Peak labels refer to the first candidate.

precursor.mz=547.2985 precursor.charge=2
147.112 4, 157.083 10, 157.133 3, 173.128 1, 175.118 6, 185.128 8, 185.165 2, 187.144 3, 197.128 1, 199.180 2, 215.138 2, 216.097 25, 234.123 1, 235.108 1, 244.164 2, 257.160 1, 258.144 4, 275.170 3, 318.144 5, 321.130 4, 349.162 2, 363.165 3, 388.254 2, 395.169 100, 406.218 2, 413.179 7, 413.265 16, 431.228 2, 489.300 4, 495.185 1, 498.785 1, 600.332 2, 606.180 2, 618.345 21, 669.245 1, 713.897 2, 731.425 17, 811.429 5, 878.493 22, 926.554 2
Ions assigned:
y1 147.112
y2 275.170
y3 388.254
y4 489.300
y5 618.345
y6 731.425
y7 878.493
b2 216.097
b3 363.165
y2-H2O 257.160
y2-NH3 258.144
y5-H2O 600.332
Top candidate: TNFLQ[Deamidated]TLQK - 0.99
Modified residues: deamidation on Q5
Formula: C49H80N12O16
Monoisotopic mass: 1092.5815 Da
Precursor mass error: +0.8 ppm
Bonds covered: 7 of 8
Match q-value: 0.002
Neutral mass: 1092.582 Da
Residues whose order the peaks leave open: T1-N2

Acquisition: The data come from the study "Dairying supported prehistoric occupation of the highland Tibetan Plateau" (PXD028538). Sample details: extract: SP3 protein extraction, tryptic peptides. Peptides were produced with trypsin as the protease. Source instrument: Q Exactive.